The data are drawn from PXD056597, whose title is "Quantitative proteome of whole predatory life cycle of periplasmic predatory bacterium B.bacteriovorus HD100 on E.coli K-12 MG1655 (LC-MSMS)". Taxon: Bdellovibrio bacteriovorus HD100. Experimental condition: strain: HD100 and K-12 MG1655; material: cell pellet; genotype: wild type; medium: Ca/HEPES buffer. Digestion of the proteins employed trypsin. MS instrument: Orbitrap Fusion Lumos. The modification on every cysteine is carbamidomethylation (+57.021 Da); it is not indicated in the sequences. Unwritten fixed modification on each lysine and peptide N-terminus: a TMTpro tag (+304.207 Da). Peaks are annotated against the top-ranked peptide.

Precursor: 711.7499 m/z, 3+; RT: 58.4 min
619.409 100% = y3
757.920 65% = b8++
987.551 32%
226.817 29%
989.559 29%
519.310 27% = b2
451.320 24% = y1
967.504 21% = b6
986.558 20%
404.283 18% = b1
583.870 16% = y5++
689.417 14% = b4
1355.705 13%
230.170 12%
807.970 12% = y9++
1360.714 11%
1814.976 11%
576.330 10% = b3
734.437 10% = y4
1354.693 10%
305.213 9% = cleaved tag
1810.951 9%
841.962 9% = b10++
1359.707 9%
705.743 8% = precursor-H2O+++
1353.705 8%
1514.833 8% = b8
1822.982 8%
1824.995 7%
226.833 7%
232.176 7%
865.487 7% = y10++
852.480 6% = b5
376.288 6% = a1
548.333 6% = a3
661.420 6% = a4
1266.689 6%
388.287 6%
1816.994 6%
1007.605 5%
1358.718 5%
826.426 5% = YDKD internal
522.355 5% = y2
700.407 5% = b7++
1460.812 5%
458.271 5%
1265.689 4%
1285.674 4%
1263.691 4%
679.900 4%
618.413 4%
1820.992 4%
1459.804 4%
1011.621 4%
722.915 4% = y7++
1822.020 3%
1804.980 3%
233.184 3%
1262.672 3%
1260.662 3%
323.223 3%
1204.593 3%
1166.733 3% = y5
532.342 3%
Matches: {"VDGIYDKDPAK": "99%"}
Monoisotopic mass: 2132.2299 Da; Precursor mass error: -1.0 ppm; Share of listed intensity explained: 56%; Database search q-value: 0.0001; Protein: Uridylate kinase (pyrH, Q6MGY5); Position in protein: 164-174; Species: Bdellovibrio bacteriovorus; Order not fixed by the main ion series: none